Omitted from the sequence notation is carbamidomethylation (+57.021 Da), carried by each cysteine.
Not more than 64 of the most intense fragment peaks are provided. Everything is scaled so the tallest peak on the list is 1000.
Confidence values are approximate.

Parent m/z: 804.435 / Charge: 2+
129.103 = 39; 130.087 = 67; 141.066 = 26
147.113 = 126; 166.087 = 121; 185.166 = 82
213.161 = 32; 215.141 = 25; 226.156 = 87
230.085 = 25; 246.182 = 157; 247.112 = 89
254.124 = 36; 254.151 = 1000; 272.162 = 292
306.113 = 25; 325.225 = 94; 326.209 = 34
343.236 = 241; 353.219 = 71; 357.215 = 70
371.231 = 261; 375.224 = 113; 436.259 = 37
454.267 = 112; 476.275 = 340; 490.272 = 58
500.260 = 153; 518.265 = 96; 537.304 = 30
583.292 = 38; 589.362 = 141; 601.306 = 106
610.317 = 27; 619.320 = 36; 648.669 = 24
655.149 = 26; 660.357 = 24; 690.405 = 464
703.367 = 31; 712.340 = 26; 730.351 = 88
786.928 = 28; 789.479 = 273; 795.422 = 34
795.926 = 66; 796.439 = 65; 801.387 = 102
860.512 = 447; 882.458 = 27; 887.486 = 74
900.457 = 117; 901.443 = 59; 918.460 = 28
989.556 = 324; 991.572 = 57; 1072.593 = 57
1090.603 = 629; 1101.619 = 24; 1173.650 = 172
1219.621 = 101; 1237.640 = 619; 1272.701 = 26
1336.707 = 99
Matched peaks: 129.10 [y(1)-H2O]; 130.09 [y(1)-NH3]; 141.07 [b(2)-H2O]; 147.11 [y(1)]; 185.17 [internal LV-CO]; 213.16 [internal LV]; 215.14 [internal TL]; 246.18 [y(2)]; 247.11 [internal VM(ox)]; 254.15 [b(3)-H2O]; 272.16 [b(3)]; 343.24 [a(4)]; 353.22 [b(4)-H2O]; 357.22 [y(3)-H2O]; 371.23 [b(4)]; 375.22 [y(3)]; 454.27 [b(5)-CH4SO]; 476.28 [y(4)]; 490.27 [a(5)]; 500.26 [b(5)-H2O]; 518.27 [b(5)]; 589.36 [y(5)]; 601.31 [b(6)-H2O]; 610.32 [y(11)-H2O(2+)]; 619.32 [b(6)]; 690.41 [y(6)]; 730.35 [b(7)-H2O]; 789.48 [y(7)]; 795.42 [precursor-H2O(2+)]; 795.93 [precursor-NH3(2+)]; 801.39 [b(8)-H2O]; 860.51 [y(8)]; 900.46 [b(9)-H2O]; 918.46 [b(9)]; 989.56 [y(9)]; 1072.59 [y(10)-H2O]; 1090.60 [y(10)]; 1219.62 [y(11)-H2O]; 1237.64 [y(11)]; 1336.71 [y(12)]
Peptide call: GTLVM(ox)TEAVTLTEVK
How sure: almost certain, 99%
Formula: C69H122N16O25S
Theoretical neutral mass: 1606.8488 Da
Intensity explained: 86%
Precursor neutral mass: 1606.855 Da
Stretches of unproven order: G1-L3

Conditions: Taxon: Homo sapiens. The fragmentation method was HCD.